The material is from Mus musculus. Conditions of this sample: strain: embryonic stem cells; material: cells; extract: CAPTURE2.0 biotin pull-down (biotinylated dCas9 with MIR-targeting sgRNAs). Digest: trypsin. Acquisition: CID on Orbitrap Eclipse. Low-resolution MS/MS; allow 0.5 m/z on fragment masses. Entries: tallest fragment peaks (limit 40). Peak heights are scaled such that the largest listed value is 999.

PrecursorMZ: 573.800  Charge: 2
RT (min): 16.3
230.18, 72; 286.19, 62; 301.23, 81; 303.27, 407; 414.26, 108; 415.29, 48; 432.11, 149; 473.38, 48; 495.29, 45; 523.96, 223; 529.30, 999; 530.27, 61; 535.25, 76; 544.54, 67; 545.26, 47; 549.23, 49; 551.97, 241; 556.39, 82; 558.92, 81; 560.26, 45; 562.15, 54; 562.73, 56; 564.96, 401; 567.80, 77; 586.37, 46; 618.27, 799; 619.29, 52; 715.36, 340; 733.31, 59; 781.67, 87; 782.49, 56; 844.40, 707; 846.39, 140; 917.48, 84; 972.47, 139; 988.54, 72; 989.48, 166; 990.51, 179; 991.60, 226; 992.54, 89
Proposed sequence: [+229.1629]-AIDGEEQR (99%)
Mods: a TMT 6/10/11-plex tag on the N-terminus
Matched intensity: 67%
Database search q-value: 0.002
Protein match: Transcriptional regulator ATRX (Atrx, Q61687)
Taxon: Mus musculus
Observed mass: 1145.585 Da
Annotated peaks: y2-NH3 at 286.19; b1 at 301.23; y2 at 303.27; b2 at 414.26; y3 at 432.11; b3 at 529.30; b3 isotope at 530.27; parent-H2O++ at 564.96; b4 at 586.37; y5 at 618.27; y5 isotope at 619.29; b5 at 715.36; y6 at 733.31; b6 at 844.40; y7 at 846.39; b7 at 972.47